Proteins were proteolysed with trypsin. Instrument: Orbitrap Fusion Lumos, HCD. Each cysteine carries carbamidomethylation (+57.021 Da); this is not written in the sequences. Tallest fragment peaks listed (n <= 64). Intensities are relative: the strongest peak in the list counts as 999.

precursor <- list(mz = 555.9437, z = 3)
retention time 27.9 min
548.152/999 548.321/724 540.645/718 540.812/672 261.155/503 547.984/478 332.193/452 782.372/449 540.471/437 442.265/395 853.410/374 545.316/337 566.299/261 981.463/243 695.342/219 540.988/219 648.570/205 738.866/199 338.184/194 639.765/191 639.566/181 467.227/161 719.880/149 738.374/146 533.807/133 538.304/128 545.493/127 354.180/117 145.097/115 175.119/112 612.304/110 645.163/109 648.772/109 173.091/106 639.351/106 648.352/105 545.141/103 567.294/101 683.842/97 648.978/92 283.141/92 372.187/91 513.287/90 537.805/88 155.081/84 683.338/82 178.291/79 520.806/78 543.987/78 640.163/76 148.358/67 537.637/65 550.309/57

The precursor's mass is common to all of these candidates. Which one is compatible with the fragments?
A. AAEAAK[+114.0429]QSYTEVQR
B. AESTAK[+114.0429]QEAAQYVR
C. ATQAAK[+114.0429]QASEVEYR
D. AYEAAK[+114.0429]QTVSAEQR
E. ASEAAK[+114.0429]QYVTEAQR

C fits best. The counts of b and y ions that match are 1 for A, 1 for B, 12 for C, 1 for D and 1 for E.

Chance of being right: 99%
Explained peaks: {"175.12": "y(1)", "338.18": "y(2)", "467.23": "y(3)", "566.30": "y(4)", "695.34": "y(5)", "782.37": "y(6)", "853.41": "y(7)", "981.46": "y(8)", "612.30": "y(9)^2", "683.34": "y(11)^2", "173.09": "b(2)", "372.19": "b(4)", "738.37": "y(12)-18^2", "738.87": "y(12)-17^2", "155.08": "b(2)-18", "283.14": "b(3)-18", "354.18": "b(4)-18", "145.10": "a(2)", "683.84": "y(11)^2 13C"}